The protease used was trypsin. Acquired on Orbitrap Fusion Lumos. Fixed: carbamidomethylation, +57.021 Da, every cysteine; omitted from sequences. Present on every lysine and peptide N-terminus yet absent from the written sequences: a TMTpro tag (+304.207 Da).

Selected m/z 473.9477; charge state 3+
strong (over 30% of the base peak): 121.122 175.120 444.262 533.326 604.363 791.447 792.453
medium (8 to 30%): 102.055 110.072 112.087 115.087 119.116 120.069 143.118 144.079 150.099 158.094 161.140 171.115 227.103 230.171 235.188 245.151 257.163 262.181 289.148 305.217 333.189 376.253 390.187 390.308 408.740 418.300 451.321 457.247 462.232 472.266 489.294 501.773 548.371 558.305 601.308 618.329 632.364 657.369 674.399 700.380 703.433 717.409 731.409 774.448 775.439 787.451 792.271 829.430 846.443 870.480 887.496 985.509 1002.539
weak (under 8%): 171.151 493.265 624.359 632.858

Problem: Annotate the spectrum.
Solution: 175.12 [y1], 533.33 [b2], 444.26 [y8^2+], 245.15 [y4^2+], 501.77 [y9^2+], 985.51 [y9-NH3], 418.30 [b1], 703.43 [y6], 305.22 [intact tag], 112.09 [immonium R-NH3], 472.27 [y4-NH3], 489.29 [y4], 158.09 [y1-NH3], 1002.54 [y9], 717.41 [b4], 870.48 [y8-NH3], 390.31 [a1], 887.50 [y8], 493.27 [y9-NH3^2+]

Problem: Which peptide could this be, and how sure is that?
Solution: LDSPTLSRAR (0.95)

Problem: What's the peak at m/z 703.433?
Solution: m/z 703.433 is identified as y6, representing the last 6 residues (TLSRAR), charge 1+.

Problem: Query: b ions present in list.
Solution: b1, b2 and b4.

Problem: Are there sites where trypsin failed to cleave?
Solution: 1 found, after R8.

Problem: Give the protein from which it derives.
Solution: Sodium/hydrogen exchanger 1 (Slc9a1, Q61165), residues 695 to 704.